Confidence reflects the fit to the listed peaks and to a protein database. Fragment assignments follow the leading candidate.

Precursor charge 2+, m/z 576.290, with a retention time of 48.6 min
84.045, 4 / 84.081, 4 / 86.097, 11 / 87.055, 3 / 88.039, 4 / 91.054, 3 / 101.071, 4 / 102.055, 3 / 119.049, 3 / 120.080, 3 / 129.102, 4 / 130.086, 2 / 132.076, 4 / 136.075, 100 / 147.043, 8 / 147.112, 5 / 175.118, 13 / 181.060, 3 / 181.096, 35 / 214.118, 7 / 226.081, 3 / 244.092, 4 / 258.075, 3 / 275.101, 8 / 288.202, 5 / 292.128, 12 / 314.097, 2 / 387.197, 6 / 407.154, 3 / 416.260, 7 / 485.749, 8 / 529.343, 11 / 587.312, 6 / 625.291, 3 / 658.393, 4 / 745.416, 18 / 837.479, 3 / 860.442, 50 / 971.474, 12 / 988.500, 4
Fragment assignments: 175.118: y1 +R, 288.202: y2 +L, 416.260: y3 +Q, 529.343: y4 +L, 745.416: y6 +SE, 860.442: y7 +D, 988.500: y8 +Q, 292.128: b2 +YQ, 407.154: b3 +D, 971.474: y8-NH3, 485.749: y8-H2O^2, 275.101: b2-NH3, 244.092: QD internal, 84.045: imm E-H2O, 86.097: imm L/I, 88.039: imm D, 101.071: imm Q, 102.055: imm E, 136.075: imm Y
Possible identities:
1. YQDSELQLR: 99%
PTMs: none; Chemical formula: C49H78N14O18; Calculated mass: 1150.5619 Da; Explained intensity: 71%; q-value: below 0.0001; From protein: Periplakin (PPL, A0A671V0I1); Organism: Sparus aurata; Precursor neutral mass: 1150.565 Da; Order taken from the database: S4-E5

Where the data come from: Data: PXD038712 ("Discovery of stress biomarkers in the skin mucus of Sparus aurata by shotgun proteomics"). The sample under study is from Sparus aurata. Sample details: material: skin mucus; treatment: hypoxia. The protease used was trypsin. MS/MS acquired on Q Exactive.